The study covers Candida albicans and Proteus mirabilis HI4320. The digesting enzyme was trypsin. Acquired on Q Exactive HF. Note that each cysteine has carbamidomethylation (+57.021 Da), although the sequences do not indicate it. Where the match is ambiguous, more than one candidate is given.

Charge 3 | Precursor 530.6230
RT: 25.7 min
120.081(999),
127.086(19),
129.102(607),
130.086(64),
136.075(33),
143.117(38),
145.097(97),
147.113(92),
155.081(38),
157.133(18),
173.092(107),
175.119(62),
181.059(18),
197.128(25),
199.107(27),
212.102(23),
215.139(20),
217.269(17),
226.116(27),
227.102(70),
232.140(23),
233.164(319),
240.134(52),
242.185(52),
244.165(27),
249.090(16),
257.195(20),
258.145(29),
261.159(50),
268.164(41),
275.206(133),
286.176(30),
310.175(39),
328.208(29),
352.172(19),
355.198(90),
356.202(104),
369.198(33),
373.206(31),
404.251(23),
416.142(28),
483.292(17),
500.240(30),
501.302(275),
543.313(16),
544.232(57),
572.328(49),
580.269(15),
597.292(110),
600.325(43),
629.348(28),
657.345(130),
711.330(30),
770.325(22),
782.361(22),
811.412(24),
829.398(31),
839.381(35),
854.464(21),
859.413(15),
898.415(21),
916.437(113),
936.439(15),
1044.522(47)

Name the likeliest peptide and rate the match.
  FLTALKGENDPEKK, probability 0.99

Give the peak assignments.
147.11 = y1, 275.21 = y2, 404.25 = y3, 501.30 = y4, 859.41 = y7, 916.44 = y8, 1044.52 = y9, 261.16 = b2, 129.10 = y1-18, 130.09 = y1-17, 257.20 = y2-18, 483.29 = y4-18, 898.42 = y8-18, 233.16 = a2, 145.10 = int(TA-28), 155.08 = int(TA-18), 173.09 = int(TA), 197.13 = int(LT-18), 199.11 = int(PE-28), 215.14 = int(LT), 227.10 = int(PE), 240.13 = int(EK-18), 242.19 = int(LK), 258.15 = int(EK), 268.16 = int(LTA-18), 286.18 = int(LTA), 355.20 = int(PEK), 416.14 = int(GEND), 120.08 = immonium F
Another precursor seems to contribute: RAGAPFGPGANPMHGR (3+, m/z 531.60): 175.12 = y1, 232.14 = y2, 356.20 = b4, 369.20 = y3, 500.24 = y4, 597.29 = y5, 600.33 = b6, 657.35 = b7, 711.33 = y6, 936.44 = y9